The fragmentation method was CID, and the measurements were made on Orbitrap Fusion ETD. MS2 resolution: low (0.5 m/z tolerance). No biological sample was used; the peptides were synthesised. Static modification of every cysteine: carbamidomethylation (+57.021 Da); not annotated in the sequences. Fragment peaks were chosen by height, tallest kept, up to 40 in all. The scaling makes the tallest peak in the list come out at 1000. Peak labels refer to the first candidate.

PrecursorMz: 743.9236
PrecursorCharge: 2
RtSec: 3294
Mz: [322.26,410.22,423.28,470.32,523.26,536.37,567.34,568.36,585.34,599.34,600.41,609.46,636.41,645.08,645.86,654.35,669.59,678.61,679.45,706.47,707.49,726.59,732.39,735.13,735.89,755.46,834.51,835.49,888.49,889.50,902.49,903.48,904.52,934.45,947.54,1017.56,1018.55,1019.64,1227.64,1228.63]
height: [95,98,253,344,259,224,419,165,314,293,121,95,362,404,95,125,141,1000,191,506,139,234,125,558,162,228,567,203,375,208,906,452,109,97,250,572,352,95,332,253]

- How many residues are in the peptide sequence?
  Peptide length = 12 residues.

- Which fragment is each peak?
  y4+ (470.32), y5+ (599.34), y6+ (755.46), y7+ (902.49), y10++ (645.08), b5+ (585.34), b6+ (732.39), b7+ (888.49), b8+ (1017.56), b10+ (1227.64), b11++ (678.61), b5-H2O+ (567.34), precursor-H2O++ (735.13), b5-H2O+ M+1 (568.36), y5+ M+1 (600.41), b7+ M+1 (889.50), y7+ M+1 (903.48), b8+ M+1 (1018.55), b10+ M+1 (1228.63)

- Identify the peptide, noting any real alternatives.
  VVWTVFREPIQL
Confidence: confident

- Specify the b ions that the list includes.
  b5, b6, b7, b8, b10 and b11.

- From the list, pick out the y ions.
  y4, y5, y6, y7 and y10.

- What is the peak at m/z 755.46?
  Identity of m/z 755.46: y6+ - the last 6 residues (REPIQL), charge 1+.

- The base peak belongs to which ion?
  m/z 678.61 is labelled b11++, which refers to the first 11 residues (VVWTVFREPIQ), charge 2+.